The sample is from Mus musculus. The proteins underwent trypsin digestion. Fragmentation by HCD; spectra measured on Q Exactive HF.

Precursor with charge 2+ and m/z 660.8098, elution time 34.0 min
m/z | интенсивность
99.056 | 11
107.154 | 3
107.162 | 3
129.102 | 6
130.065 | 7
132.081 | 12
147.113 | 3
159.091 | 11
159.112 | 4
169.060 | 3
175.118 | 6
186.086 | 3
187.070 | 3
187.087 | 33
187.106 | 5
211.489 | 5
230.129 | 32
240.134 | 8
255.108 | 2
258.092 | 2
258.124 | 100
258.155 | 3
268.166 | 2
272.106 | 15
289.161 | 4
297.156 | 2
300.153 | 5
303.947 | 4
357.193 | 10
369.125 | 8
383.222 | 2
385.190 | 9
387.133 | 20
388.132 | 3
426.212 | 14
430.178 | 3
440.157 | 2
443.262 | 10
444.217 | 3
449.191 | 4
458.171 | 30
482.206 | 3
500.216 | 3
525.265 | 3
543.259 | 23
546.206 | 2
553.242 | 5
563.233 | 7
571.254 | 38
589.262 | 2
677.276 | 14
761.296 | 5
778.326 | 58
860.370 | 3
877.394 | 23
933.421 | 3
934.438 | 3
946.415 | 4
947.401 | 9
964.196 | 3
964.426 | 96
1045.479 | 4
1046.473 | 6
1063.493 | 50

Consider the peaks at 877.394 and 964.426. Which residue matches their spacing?
The spacing of 87.032 matches serine (S), whose residue mass is 87.032.

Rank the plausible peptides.
1) AWVSVTNNC[Carbamidomethyl]NR: 0.99

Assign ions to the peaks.
175.118,y1+
289.161,y2+
449.191,y3+
563.233,y4+
677.276,y5+
778.326,y6+
877.394,y7+
964.426,y8+
1063.493,y9+
258.124,b2+
357.193,b3+
546.206,y4-NH3+
761.296,y6-NH3+
860.370,y7-NH3+
946.415,y8-H2O+
947.401,y8-NH3+
1045.479,y9-H2O+
1046.473,y9-NH3+
426.212,b4-H2O+
230.129,a2+
159.112,internal VS-CO
187.106,internal VS
159.091,imm W

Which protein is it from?
Titin (Ttn, A2ASS6), residues 28112 to 28122.

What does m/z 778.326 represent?
m/z 778.326 represents y6+, namely the last 6 residues (TNNCNR), charge 1+.

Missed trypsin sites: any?
Zero.